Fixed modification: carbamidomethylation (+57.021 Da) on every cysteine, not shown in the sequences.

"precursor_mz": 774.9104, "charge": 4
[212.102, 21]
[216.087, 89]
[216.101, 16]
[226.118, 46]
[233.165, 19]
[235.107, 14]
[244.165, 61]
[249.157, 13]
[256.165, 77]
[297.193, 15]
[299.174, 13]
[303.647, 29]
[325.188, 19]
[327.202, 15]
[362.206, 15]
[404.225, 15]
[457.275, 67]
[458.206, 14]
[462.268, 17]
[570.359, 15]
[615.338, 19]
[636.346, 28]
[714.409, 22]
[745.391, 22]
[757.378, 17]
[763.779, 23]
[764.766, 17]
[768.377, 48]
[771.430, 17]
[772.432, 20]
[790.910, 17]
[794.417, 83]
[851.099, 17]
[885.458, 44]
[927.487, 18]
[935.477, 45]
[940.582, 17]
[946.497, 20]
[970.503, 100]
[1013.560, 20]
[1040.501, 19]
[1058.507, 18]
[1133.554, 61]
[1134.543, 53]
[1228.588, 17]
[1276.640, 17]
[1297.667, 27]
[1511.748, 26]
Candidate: AEWALLKDAETVTADGKHFELAANIGTPK
Confidence: 90%
PTMs: none; Calculated monoisotopic mass: 3095.5928 Da; Explained intensity: 26%; Bond coverage: 7 of 28; Source protein: Phosphoenolpyruvate-protein phosphotransferase (ptsI, P45595); Residues: 253-281; Precursor neutral mass: 3095.612 Da
Fragment annotation:
256.165 → int(LAA)
244.165 → y2
1134.543 → y22-NH3 2+
885.458 → y17 2+
1297.667 → y12
1013.560 → y10
927.487 → b8
771.430 → y8
790.910 → y15-NH3 2+
327.202 → y3-H2O
458.206 → b4
249.157 → y5-H2O 2+

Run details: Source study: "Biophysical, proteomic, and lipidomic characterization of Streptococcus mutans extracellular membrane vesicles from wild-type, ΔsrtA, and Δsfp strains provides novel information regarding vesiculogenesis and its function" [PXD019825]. Biological source: Streptococcus mutans serotype C. Recorded for this sample: material: cytoplasmic membrane; medium: Terleckyj defined medium; genotype: srtA deletion. Enzymatic digestion was performed using trypsin. The measurements were made on Q Exactive HF.